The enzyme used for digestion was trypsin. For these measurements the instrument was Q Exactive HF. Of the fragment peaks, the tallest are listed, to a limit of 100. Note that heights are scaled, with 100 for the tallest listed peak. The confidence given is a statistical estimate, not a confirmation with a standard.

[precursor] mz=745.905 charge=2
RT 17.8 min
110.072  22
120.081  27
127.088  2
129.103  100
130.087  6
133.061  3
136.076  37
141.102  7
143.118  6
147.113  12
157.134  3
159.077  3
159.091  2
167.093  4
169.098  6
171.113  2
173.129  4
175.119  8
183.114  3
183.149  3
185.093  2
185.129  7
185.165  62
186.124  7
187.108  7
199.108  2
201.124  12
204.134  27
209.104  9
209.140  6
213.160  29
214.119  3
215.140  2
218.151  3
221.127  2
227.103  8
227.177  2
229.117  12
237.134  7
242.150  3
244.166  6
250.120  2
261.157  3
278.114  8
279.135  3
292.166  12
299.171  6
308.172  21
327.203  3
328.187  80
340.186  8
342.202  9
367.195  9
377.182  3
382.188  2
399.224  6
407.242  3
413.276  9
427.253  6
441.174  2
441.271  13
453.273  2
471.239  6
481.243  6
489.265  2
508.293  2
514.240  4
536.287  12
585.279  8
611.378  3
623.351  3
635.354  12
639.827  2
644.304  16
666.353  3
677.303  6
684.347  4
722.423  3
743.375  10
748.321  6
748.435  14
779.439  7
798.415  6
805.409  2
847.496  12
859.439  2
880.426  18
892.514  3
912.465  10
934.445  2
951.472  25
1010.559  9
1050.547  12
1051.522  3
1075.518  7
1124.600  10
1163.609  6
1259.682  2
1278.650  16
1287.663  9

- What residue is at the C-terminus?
  Glycine, G.

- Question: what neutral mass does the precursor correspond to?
  1489.795 Da, from (m/z − 1.00728) × 2.

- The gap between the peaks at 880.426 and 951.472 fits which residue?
  Observed difference: 71.046. Matching residue: alanine (A). Residue mass: 71.037.

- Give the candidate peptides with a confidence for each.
  VLDLVAHVYNYKG
ID confidence: 99%

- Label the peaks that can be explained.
  - 110.072: imm H
- 136.076: imm Y
- 143.118: internal-VA-28
- 171.113: internal-VA
- 185.165: a2
- 186.124: y2-18
- 187.108: y2-17
- 201.124: internal-LD-28
- 204.134: y2
- 209.104: internal-AH
- 209.140: internal-HV-28
- 213.160: b2
- 229.117: internal-LD
- 237.134: internal-HV
- 250.120: internal-YN-28
- 278.114: internal-YN
- 292.166: internal-YK
- 308.172: internal-VAH
- 328.187: b3
- 342.202: internal-LDL
- 367.195: y3
- 377.182: internal-VYN
- 399.224: internal-DLVA
- 407.242: internal-VAHV
- 413.276: a4
- 441.174: internal-YNY
- 441.271: b4
- 481.243: y4
- 514.240: internal-HVYN
- 611.378: b6
- 639.827: y11^2
- 644.304: y5
- 743.375: y6
- 748.435: b7
- 847.496: b8
- 880.426: y7
- 934.445: y8-17
- 951.472: y8
- 1010.559: b9
- 1050.547: y9
- 1124.600: b10
- 1163.609: y10
- 1259.682: a11
- 1278.650: y11
- 1287.663: b11

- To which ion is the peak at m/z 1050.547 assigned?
  m/z 1050.547 represents y9, namely the last 9 residues (VAHVYNYKG), charge 1+.

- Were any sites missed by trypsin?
  1, C-terminal to K12.